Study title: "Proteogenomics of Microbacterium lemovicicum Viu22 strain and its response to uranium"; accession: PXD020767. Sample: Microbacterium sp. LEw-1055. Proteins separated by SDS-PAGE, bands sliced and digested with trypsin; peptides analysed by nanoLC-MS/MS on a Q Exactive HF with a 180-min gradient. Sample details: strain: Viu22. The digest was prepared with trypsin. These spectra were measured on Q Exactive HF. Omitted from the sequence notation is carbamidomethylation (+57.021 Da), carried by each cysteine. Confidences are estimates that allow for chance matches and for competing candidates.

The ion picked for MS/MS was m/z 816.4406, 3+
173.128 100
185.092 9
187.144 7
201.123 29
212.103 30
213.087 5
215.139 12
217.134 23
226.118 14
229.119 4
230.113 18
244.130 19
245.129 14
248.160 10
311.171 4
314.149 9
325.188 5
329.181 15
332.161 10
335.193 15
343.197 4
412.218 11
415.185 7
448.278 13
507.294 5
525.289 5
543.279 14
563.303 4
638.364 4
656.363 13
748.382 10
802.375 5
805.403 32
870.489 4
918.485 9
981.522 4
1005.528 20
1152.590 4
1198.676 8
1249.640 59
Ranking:
#1 TVQTLIDADKIPFSLGGQDLSTK [0.99]
Modifications: none; Calculated monoisotopic mass: 2446.2955 Da; Precursor error: +1.8 ppm; Intensity explained: 86%; Bond coverage: 12 of 22
Fragment matches: a(2) at 173.128, TL-CO internal at 187.144, b(2) at 201.123, QT-H2O internal at 212.103, TL internal at 215.139, PF-CO internal at 217.134, ID internal at 229.119, QT internal at 230.113, DK internal at 244.130, PF internal at 245.129, y(2) at 248.160, b(3)-H2O at 311.171, PFS-H2O internal at 314.149, QTL-H2O internal at 325.188, b(3) at 329.181, PFS internal at 332.161, y(3) at 335.193, QTL internal at 343.197, b(4)-H2O at 412.218, IDAD internal at 415.185, y(4) at 448.278, y(5) at 563.303, y(7) at 748.382, y(8) at 805.403, y(9) at 918.485, y(10) at 1005.528, y(11) at 1152.590, b(11) at 1198.676, y(12) at 1249.640